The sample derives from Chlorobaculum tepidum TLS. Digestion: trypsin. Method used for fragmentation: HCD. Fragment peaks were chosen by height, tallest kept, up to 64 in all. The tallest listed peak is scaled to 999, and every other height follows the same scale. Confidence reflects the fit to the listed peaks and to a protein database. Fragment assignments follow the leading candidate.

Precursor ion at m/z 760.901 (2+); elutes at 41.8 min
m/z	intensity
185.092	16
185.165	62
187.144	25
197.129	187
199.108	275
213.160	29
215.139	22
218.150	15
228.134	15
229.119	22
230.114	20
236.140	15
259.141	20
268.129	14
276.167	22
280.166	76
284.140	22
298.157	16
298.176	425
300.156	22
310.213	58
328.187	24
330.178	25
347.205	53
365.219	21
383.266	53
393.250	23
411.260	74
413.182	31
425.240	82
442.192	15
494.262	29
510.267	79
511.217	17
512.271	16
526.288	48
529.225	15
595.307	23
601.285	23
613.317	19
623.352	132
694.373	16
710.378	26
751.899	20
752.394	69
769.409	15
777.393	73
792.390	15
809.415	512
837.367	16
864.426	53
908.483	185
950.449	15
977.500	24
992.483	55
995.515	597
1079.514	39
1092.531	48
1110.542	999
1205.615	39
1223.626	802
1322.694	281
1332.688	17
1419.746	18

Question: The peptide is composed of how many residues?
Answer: 14 residues in total.

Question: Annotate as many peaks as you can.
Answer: 1110.542 y10; 1223.626 y11; 995.515 y9; 809.415 y7; 298.176 b3; 1322.694 y12; 199.108 b2; 197.129 int(PV); 908.483 y8; 623.352 y5; 425.240 int(PVID); 510.267 y4; 280.166 b3-H2O; 411.260 b4; 752.394 y6; 185.165 int(VI-CO); 310.213 int(PVI); 383.266 a4; 347.205 y3; 1092.531 y10-H2O; 526.288 b5; 1205.615 y11-H2O; 213.160 int(VI); 710.378 y13++; 330.178 y3-NH3; 328.187 int(VID); 977.500 y9-H2O; 595.307 b6-H2O; 393.250 b4-H2O; 300.156 int(GEL); 229.119 int(ID); 276.167 y2; 751.899 precursor-H2O++; 259.141 y2-NH3; 613.317 b6; 1419.746 y13; 512.271 int(PVIDS); 694.373 b7-H2O; 769.409 b8; 792.390 y7-NH3

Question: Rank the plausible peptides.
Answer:
1. TPVIDSVGELYATR (high, 99%)

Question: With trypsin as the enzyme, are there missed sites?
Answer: No.

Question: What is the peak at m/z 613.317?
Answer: At m/z 613.317 the ion is b6, which denotes the first 6 residues (TPVIDS), charge 1+.

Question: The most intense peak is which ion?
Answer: At m/z 1110.542: y10, corresponding to the last 10 residues (DSVGELYATR), charge 1+.